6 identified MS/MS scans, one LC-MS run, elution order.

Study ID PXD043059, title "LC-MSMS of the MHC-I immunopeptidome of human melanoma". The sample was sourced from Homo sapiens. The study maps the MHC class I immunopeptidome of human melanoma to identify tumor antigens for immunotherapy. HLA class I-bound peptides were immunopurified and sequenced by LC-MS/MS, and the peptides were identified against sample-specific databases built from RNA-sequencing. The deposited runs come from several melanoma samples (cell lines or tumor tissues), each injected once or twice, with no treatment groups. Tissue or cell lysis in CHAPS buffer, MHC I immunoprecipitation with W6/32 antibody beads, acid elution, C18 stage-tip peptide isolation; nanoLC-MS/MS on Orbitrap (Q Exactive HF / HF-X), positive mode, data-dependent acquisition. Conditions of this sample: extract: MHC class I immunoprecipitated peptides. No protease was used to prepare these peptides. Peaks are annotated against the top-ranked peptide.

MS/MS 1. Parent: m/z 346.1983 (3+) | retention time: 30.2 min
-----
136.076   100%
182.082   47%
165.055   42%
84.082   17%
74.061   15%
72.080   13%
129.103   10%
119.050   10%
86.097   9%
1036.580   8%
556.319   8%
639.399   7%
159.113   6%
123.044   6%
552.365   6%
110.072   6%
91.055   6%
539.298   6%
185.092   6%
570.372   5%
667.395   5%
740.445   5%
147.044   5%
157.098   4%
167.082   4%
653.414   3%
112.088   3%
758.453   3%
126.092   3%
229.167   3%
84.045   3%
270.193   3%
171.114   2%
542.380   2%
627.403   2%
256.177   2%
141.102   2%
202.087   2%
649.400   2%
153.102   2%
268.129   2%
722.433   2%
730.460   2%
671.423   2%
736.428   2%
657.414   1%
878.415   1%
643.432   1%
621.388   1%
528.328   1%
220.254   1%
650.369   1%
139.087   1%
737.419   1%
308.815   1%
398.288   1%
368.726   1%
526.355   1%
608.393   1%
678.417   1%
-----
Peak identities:
182.082  y1 +Y
270.193  b2 +RL
398.288  b3 +K
570.372  b5 +AT
552.365  b5-H2O
737.419  b7-NH3
368.726  b7-H2O++
542.380  a5
1036.580  prec
157.098  internal PS-CO
167.082  internal PS-H2O
185.092  internal PS
74.061  imm. T
84.082  imm. K-NH3
86.097  imm. L/I
112.088  imm. R-NH3
136.076  imm. Y
Possible identities:
1. RLKATPSTY, probability 95%
Source protein: Protein PRRC2A (PRRC2A, P48634) | Position in protein: 2089-2097

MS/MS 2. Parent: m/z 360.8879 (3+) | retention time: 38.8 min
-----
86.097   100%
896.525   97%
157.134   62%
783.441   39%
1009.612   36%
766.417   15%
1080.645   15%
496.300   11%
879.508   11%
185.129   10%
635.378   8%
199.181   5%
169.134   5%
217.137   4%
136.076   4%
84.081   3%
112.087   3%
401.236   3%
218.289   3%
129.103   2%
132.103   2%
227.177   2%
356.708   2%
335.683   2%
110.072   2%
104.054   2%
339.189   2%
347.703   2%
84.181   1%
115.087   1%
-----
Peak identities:
132.103  y1 +L
496.300  y4 +HRA
783.441  y6 +MR
896.525  y7 +L
1009.612  y8 +L
185.129  b2 +AL
635.378  y5-NH3
766.417  y6-NH3
879.508  y7-NH3
157.134  a2
1080.645  prec
199.181  internal LL-CO
227.177  internal LL
401.236  internal LMR
86.097  imm. L/I
104.054  imm. M
110.072  imm. H
112.087  imm. R-NH3
Possible identities:
1. ALLMRHRAL, probability 99%
Source protein: Protein LDOC1 (LDOC1, O95751) | Position in protein: 11-19

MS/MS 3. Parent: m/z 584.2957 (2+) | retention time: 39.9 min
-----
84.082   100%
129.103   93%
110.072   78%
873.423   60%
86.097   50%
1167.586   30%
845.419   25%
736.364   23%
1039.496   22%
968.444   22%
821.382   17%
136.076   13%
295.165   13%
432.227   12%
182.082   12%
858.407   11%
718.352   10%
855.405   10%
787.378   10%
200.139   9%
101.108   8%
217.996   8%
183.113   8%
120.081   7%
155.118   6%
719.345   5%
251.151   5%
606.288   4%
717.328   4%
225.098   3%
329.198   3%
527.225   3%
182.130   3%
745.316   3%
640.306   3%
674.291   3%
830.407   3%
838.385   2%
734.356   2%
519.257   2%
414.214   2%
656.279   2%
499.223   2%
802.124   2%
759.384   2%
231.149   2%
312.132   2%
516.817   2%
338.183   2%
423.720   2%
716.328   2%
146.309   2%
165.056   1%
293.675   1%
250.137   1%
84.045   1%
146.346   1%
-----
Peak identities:
182.082  y1 +Y
295.165  y2 +L
432.227  y3 +H
519.257  y4 +S
606.288  y5 +S
734.356  y6 +Q
821.382  y7 +S
968.444  y8 +F
1039.496  y9 +A
200.139  b2 +KA
736.364  b7
873.423  b8 +H
414.214  y3-H2O
716.328  y6-H2O
717.328  y6-NH3
182.130  b2-H2O
183.113  b2-NH3
329.198  b3-H2O
718.352  b7-H2O
719.345  b7-NH3
855.405  b8-H2O
101.108  a1
1167.586  prec
225.098  internal SH
251.151  internal HL
312.132  internal SSH
338.183  internal SHL
84.045  imm. Q-NH3
84.082  imm. K-NH3
86.097  imm. L/I
110.072  imm. H
120.081  imm. F
136.076  imm. Y
Possible identities:
1. KAFSQSSHLY, probability 99%
Source protein: Zinc finger protein 3 (ZNF3, P17036) | Position in protein: 347-356

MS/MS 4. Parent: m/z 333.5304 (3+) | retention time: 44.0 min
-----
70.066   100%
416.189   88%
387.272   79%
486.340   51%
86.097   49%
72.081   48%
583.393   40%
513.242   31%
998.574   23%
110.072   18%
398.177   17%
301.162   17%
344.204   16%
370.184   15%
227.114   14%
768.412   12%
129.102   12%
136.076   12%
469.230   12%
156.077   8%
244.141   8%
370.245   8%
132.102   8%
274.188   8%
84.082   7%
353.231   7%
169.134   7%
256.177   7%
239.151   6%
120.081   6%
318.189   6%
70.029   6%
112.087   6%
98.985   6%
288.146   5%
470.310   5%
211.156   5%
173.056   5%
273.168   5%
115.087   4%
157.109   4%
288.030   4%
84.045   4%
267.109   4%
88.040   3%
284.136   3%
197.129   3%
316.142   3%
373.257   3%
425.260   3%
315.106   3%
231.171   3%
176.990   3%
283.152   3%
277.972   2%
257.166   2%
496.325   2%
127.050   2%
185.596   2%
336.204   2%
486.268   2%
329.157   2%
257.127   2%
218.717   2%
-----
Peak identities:
132.102  y1 +L
231.171  y2 +V
387.272  y3 +R
486.340  y4 +V
583.393  y5 +P
244.141  b2 +SR
301.162  b3 +G
416.189  b4 +D
513.242  b5 +P
257.127  b5++
768.412  b7 +VR
370.245  y3-NH3
227.114  b2-NH3
283.152  b3-H2O
284.136  b3-NH3
398.177  b4-H2O
273.168  a3
998.574  prec
169.134  internal PV-CO
173.056  internal GD
197.129  internal PV
256.177  internal VR
329.157  internal RGD
353.231  internal PVR
70.066  imm. P
72.081  imm. V
86.097  imm. L/I
88.040  imm. D
112.087  imm. R-NH3
Possible identities:
1. SRGDPVRVL, probability 99%
Source protein: PHD finger protein 1 (PHF1, O43189) | Position in protein: 537-545

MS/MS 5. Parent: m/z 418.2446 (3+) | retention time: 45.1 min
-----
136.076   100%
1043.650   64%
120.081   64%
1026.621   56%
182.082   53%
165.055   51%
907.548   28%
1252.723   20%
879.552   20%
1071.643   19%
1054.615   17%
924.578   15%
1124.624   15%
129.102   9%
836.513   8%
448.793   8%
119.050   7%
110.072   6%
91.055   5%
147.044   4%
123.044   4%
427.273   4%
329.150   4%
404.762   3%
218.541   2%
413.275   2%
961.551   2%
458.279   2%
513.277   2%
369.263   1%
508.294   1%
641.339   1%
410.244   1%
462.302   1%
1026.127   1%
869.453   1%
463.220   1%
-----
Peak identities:
182.082  y1 +Y
329.150  y2 +F
869.453  y7
513.277  y8++ +R
1124.624  y9 +V
427.273  b7++
924.578  b8 +A
1071.643  b9 +F
836.513  b7-NH3
907.548  b8-NH3
1054.615  b9-NH3
1043.650  a9
1252.723  prec
120.081  imm. F
136.076  imm. Y
Possible identities:
1. KVRALREAFY, probability 99%

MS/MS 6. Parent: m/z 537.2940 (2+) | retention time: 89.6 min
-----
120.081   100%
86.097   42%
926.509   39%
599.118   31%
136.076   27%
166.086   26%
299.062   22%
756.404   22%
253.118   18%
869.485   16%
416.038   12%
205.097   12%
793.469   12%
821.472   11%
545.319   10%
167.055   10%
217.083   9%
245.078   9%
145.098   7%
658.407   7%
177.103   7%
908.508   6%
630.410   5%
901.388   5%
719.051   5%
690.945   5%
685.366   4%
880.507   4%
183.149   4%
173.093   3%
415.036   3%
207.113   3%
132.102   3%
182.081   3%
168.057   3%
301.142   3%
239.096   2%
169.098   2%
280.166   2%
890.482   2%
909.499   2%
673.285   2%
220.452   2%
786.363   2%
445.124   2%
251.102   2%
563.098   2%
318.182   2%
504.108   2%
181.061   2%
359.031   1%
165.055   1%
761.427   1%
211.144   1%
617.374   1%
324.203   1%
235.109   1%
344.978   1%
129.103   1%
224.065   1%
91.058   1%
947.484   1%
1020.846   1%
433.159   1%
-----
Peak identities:
166.086  y1 +F
253.118  y2 +S
685.366  y5 +RIY
756.404  y6 +A
869.485  y7 +L
926.509  y8 +G
205.097  b2 +FG
318.182  b3 +L
545.319  b5 +AR
658.407  b6 +I
821.472  b7 +Y
235.109  y2-H2O
890.482  b8-H2O
177.103  a2
630.410  a6
793.469  a7
251.102  internal YS
86.097  imm. L/I
120.081  imm. F
136.076  imm. Y
Possible identities:
1. FGLARIYSF, probability 99%
Source protein: Cyclin-dependent kinase 6 (CDK6, Q00534) | Position in protein: 164-172